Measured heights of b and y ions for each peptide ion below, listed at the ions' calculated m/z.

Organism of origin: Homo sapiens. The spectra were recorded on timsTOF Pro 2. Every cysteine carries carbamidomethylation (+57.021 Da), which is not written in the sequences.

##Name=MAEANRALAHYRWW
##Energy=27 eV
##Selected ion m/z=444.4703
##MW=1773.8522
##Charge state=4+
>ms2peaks
391.176 -> I=788 y2
424.204 -> I=704 y5++
516.264 -> I=576 y7++
686.855 -> I=949 y10++
710.341 -> I=491 y4
722.373 -> I=1000 y11++
786.895 -> I=551 y12++
847.400 -> I=636 y5
918.437 -> I=220 y6
1031.521 -> I=661 y7
1065.526 -> I=76 b10

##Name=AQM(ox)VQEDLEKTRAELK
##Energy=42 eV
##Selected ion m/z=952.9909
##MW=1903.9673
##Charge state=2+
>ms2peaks
260.197 -> I=1000 y2
574.265 -> I=776 b5
616.378 -> I=914 y5
818.335 -> I=819 b7
974.563 -> I=561 y8
1331.717 -> I=207 y11

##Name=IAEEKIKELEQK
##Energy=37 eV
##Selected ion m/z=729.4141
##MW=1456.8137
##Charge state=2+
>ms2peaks
404.214 -> I=930 y3
443.214 -> I=956 b4
517.298 -> I=930 y4
571.309 -> I=798 b5
646.341 -> I=1000 y5
684.393 -> I=833 b6
774.436 -> I=746 y6
887.520 -> I=816 y7
941.530 -> I=386 b8
1015.615 -> I=500 y8
1054.614 -> I=438 b9
1144.657 -> I=246 y9
1183.657 -> I=500 b10

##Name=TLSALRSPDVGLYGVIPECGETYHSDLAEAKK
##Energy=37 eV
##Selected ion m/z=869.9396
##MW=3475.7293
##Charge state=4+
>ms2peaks
471.256 -> I=523 b9++
549.301 -> I=531 b11++
581.299 -> I=331 y10++
605.843 -> I=569 b12++
642.393 -> I=200 b6
659.409 -> I=369 y6
687.375 -> I=754 b13++
715.886 -> I=335 b14++
729.425 -> I=312 b7
765.420 -> I=562 b15++
774.436 -> I=273 y7
821.962 -> I=442 b16++
861.468 -> I=338 y8
869.391 -> I=250 y15++
870.488 -> I=335 b17++
917.917 -> I=1000 y16++
941.505 -> I=42 b9
974.459 -> I=562 y17++
998.527 -> I=400 y9
1023.994 -> I=489 y18++
1040.573 -> I=954 b10
1043.536 -> I=38 b20++
1052.504 -> I=692 y19++
1097.595 -> I=200 b11
1108.057 -> I=242 b21++
1134.036 -> I=358 y20++
1158.581 -> I=235 b22++
1190.578 -> I=231 y21++
1210.679 -> I=250 b12
1430.764 -> I=96 b14
1529.832 -> I=169 b15

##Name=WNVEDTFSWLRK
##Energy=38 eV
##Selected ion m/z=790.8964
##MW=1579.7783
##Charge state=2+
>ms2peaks
301.130 -> I=1000 b2
303.214 -> I=456 y2
400.198 -> I=574 b3
416.298 -> I=402 y3
529.241 -> I=598 b4
602.377 -> I=331 y4
644.267 -> I=320 b5
689.409 -> I=586 y5
745.315 -> I=639 b6
836.478 -> I=450 y6
892.384 -> I=509 b7
937.525 -> I=621 y7
979.416 -> I=402 b8
1052.552 -> I=751 y8
1181.595 -> I=811 y9
1280.663 -> I=663 y10
1394.706 -> I=343 y11

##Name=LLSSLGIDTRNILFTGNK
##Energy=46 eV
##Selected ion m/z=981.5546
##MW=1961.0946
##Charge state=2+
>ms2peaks
318.177 -> I=319 y3
401.239 -> I=1000 b4
419.225 -> I=771 y4
566.293 -> I=299 y5
900.504 -> I=424 b9
1163.653 -> I=646 y10
1278.680 -> I=354 y11
1283.732 -> I=271 b12

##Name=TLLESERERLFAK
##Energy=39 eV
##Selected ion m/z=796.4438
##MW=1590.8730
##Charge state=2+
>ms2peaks
634.404 -> I=934 y5
763.446 -> I=802 y6
829.441 -> I=1000 b7
958.484 -> I=890 b8
1227.669 -> I=110 b10

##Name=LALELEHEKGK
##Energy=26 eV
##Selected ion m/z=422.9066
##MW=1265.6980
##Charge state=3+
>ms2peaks
298.213 -> I=609 b3
332.229 -> I=692 y3
461.272 -> I=714 y4
485.254 -> I=842 y8++
541.796 -> I=819 y9++
577.314 -> I=1000 y10++
598.331 -> I=526 y5
727.373 -> I=790 y6
840.457 -> I=564 y7
969.500 -> I=737 y8

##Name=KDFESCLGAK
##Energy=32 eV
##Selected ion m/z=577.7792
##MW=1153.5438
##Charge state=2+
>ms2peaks
218.150 -> I=642 y2
244.129 -> I=836 b2
275.171 -> I=812 y3
388.255 -> I=874 y4
391.198 -> I=950 b3
520.240 -> I=843 b4
548.286 -> I=428 y5
607.272 -> I=503 b5
635.318 -> I=447 y6
764.361 -> I=710 y7
767.303 -> I=497 b6
880.387 -> I=164 b7
911.429 -> I=277 y8
937.408 -> I=484 b8
1008.445 -> I=390 b9
1026.456 -> I=1000 y9

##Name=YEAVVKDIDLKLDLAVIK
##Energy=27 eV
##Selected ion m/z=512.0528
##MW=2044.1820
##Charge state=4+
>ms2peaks
450.300 -> I=535 y8++
506.842 -> I=562 y9++
564.355 -> I=1000 y10++
620.897 -> I=544 y11++
678.411 -> I=640 y12++
742.458 -> I=772 y13++
1240.787 -> I=39 y11

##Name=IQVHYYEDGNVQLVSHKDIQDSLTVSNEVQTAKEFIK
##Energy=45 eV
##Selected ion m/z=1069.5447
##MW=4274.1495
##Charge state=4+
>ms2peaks
341.218 -> I=495 b3
478.277 -> I=571 b4
596.832 -> I=190 y10++
641.341 -> I=1000 b5
653.854 -> I=124 y11++
735.440 -> I=686 y6
780.378 -> I=467 b13++
836.488 -> I=867 y7
964.546 -> I=333 y8
1048.473 -> I=276 b8
1063.615 -> I=400 y9
1075.571 -> I=619 y19++
1192.657 -> I=686 y10

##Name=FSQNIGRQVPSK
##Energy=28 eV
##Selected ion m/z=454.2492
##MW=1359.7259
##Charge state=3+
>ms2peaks
331.198 -> I=1000 y3
363.166 -> I=406 b3
386.227 -> I=396 y7++
430.266 -> I=414 y4
477.209 -> I=275 b4
499.791 -> I=581 y9++
563.820 -> I=991 y10++
607.336 -> I=478 y11++
714.426 -> I=396 y6
771.447 -> I=437 y7
884.531 -> I=203 y8
998.574 -> I=459 y9
1030.543 -> I=338 b9

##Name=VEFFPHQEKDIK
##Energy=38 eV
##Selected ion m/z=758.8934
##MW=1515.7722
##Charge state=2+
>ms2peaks
229.118 -> I=536 b2
260.197 -> I=424 y2
375.224 -> I=496 y3
376.187 -> I=469 b3
523.255 -> I=491 b4
632.361 -> I=241 y5
760.420 -> I=322 y6
897.479 -> I=254 y7
994.532 -> I=1000 y8
1014.468 -> I=393 b8
1141.600 -> I=223 y9
1142.563 -> I=326 b9
1257.590 -> I=322 b10
1288.668 -> I=192 y10